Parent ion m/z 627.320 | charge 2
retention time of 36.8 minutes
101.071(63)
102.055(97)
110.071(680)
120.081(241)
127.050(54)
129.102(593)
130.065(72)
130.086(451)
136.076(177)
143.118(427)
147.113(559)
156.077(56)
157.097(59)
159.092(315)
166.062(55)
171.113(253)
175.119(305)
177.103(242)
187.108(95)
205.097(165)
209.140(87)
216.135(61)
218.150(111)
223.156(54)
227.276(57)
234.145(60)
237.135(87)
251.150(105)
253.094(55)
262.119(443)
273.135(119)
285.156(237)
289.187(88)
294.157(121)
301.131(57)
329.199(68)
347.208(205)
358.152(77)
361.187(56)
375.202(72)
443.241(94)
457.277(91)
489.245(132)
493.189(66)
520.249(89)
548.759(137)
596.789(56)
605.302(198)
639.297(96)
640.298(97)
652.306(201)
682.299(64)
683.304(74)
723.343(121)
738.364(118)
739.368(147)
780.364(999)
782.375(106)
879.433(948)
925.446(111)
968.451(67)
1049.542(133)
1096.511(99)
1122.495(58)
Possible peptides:
1. GFGIVGAYGAADR: secure
Mods: none
Chemical formula: C56H84N16O17
Theoretical neutral mass: 1252.6200 Da
Matched intensity: 39%
Cleavages seen: 9 of 12
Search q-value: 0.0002
Termini: one end was not made by the enzyme
Residues whose order the peaks leave open: G1-F2, G9-A10, A11-D12
Peak identities: 120.081 is immonium F, 136.076 is immonium Y, 175.119 is y1, 177.103 is a2, 205.097 is b2, 262.119 is b3, 347.208 is a4, 361.187 is y3, 375.202 is b4, 489.245 is y5, 652.306 is y6, 723.343 is y7, 780.364 is y8, 879.433 is y9, 1049.542 is y11

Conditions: Protease for the digest: trypsin. For these spectra the fragmentation method was HCD.